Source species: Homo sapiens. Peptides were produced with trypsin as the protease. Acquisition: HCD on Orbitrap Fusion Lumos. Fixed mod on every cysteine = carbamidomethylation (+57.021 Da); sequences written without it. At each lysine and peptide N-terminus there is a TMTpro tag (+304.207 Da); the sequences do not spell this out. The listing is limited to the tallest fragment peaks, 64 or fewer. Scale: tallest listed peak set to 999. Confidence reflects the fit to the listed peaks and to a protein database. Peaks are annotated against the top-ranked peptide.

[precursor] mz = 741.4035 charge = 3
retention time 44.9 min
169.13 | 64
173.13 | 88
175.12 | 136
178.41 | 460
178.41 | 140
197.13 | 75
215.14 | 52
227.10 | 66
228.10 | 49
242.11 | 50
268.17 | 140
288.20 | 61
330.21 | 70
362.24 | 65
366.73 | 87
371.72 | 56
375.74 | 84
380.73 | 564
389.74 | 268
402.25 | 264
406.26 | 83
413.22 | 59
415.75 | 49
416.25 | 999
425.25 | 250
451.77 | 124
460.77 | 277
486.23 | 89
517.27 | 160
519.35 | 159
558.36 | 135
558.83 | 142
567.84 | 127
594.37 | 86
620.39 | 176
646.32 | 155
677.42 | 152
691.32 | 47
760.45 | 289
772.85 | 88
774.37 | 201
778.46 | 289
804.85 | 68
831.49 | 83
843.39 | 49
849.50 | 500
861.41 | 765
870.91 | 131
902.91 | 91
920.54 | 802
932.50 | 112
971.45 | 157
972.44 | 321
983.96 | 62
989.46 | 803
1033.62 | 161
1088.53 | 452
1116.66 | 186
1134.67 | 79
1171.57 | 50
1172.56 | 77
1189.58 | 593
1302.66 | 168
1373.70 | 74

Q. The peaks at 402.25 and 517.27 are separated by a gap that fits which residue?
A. A residue mass of 115.03, that of aspartate (D), matches the observed gap of 115.02.

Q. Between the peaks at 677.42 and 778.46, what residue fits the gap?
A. The peaks are 101.04 apart, matching threonine (T) with residue mass 101.05.

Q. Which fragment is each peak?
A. 175.12 (y1+), 197.13 (int LT-H2O), 215.14 (int LT), 288.20 (y2+), 402.25 (y3+), 406.26 (b1+), 486.23 (y8-H2O++), 517.27 (y4+), 519.35 (b2+), 620.39 (b3+), 646.32 (y5+), 677.42 (b4+), 760.45 (b5-H2O+), 774.37 (y6+), 778.46 (b5+), 831.49 (b6-H2O+), 843.39 (y7-H2O+), 849.50 (b6+), 861.41 (y7+), 920.54 (b7+), 971.45 (y8-H2O+), 972.44 (y8-NH3+), 989.46 (y8+), 1033.62 (b8+), 1088.53 (y9+), 1116.66 (b9-H2O+), 1134.67 (b9+), 1171.57 (y10-H2O+), 1172.56 (y10-NH3+), 1189.58 (y10+), 1302.66 (y11+), 1373.70 (y12+)

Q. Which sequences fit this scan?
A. TLTGTAALTVQSQEDNLR
Chance of being right: 99%
Other contenders: -

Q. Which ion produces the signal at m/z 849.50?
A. m/z 849.50 represents b6+, namely the first 6 residues (TLTGTA), charge 1+.

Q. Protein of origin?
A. Leukotriene A-4 hydrolase (LTA4H, P09960), residues 34 to 51.

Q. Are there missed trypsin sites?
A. No, none.

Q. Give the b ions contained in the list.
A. b1, b2, b3, b4, b5, b6, b7, b8 and b9.